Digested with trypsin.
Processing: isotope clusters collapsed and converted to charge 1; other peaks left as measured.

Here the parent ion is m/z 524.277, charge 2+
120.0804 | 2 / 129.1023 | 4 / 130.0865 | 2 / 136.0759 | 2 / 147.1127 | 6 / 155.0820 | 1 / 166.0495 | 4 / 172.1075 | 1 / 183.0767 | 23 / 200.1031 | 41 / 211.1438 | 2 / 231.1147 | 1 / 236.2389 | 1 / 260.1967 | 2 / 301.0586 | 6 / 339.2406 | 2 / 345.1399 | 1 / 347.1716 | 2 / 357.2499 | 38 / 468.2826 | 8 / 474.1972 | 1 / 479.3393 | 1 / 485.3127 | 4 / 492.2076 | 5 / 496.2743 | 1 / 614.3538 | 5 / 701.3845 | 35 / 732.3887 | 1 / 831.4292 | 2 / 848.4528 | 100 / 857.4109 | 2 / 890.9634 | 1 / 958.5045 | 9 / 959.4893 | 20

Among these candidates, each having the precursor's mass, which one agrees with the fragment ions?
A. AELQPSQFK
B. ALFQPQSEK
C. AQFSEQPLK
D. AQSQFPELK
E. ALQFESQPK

C, that is, AQFSEQPLK.

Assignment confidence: 99%
Peak identities:
147.1127 y1
260.1967 y2
357.2499 y3
485.3127 y4
614.3538 y5
701.3845 y6
848.4528 y7
200.1031 b2
347.1716 b3
129.1023 y1-H2O
130.0865 y1-NH3
339.2406 y3-H2O
468.2826 y4-NH3
831.4292 y7-NH3
958.5045 y8-H2O
959.4893 y8-NH3
183.0767 b2-NH3
172.1075 a2
211.1438 internal PL
345.1399 internal SEQ
492.2076 internal QFSE
120.0804 immonium F